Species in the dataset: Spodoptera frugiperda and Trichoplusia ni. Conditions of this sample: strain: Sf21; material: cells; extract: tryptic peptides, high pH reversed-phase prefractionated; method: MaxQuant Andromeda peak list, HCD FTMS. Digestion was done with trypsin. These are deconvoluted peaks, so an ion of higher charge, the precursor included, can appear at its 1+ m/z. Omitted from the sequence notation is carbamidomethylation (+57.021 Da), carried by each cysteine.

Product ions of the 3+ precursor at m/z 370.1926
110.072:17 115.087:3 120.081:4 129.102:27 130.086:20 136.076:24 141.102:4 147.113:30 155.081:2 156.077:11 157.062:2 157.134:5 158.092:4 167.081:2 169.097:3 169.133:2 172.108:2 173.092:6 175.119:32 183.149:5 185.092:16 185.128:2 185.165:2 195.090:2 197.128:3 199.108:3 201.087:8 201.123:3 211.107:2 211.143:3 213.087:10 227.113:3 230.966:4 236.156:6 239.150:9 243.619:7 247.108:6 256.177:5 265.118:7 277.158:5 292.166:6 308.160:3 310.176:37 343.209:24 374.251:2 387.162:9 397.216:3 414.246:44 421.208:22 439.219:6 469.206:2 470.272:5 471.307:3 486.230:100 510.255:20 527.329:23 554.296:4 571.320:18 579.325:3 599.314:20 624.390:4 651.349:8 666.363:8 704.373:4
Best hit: VRDDLAEYK - 0.99
Modifications: none; Elemental formula: C48H77N13O17; Theoretical neutral mass: 1107.5560 Da; Mass error: -0.1 ppm; Share of listed intensity explained: 60%; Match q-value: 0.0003; Residues whose order the peaks leave open: V1-R2
Ions assigned: b4 = 486.230, y2 = 310.176, y1 = 147.113, y1-H2O = 129.102, a3 = 343.209, Imm-Y = 136.076, y3-H2O = 421.208, b5 = 599.314, y1-NH3 = 130.086, y4 = 510.255, a5 = 571.320, b2-NH3 = 239.150, int(RDD) = 387.162, int(AE) = 201.087, b4²⁺ = 243.619, int(AE-CO) = 173.092, y3 = 439.219, y2-H2O = 292.166, int(LA-CO) = 157.134, b2 = 256.177, b2-NH3²⁺ = 120.081, b4-NH3 = 469.206, int(LA) = 185.128, y3-H2O²⁺ = 211.107